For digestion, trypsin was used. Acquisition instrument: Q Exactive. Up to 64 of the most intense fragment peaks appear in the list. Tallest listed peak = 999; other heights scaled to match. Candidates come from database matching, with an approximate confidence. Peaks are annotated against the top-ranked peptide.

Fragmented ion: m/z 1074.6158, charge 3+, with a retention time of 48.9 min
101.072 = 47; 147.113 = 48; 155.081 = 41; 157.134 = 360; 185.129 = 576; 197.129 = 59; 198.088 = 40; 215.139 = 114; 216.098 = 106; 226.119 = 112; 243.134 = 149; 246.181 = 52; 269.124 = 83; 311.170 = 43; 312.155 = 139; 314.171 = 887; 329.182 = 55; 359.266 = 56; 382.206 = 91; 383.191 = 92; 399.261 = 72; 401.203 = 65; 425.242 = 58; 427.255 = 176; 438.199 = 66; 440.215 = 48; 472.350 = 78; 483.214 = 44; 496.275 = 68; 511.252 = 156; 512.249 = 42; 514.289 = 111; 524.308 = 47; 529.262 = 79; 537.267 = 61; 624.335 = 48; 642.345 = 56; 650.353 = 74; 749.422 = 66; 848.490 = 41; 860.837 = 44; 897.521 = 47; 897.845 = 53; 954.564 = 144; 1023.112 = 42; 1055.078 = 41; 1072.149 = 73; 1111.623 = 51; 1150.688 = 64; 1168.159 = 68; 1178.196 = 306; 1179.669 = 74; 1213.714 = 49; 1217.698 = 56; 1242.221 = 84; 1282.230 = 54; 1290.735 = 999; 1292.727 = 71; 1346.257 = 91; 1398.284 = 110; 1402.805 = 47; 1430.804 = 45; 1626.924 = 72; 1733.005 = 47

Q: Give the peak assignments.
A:
101.072 → Q immonium
147.113 → y1
155.081 → internal PG
157.134 → a2
185.129 → b2
197.129 → internal PV
198.088 → internal SQ-H2O
215.139 → internal IE-CO
216.098 → internal SQ
226.119 → internal QP
243.134 → internal IE
246.181 → y2
311.170 → internal ISQ-H2O
312.155 → internal PDV
314.171 → b3
329.182 → internal ISQ
359.266 → y3
383.191 → internal APDV
399.261 → a4
425.242 → internal PDVL
427.255 → b4
438.199 → internal PGAPD
472.350 → y4
496.275 → b5-H2O
514.289 → b5
524.308 → internal PDVLV
537.267 → internal PGAPDV
624.335 → b6-H2O
642.345 → b6
954.564 → y9
1072.149 → y20++
1150.688 → y11
1178.196 → y22++
1213.714 → y23++
1242.221 → y24++
1282.230 → y25-NH3++
1290.735 → y25++
1346.257 → y26-NH3++
1398.284 → y27++
1733.005 → y16

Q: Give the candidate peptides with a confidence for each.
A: AIEISQPGAPDVLVVTERPVPVPQAGELLVK (confidence 0.99)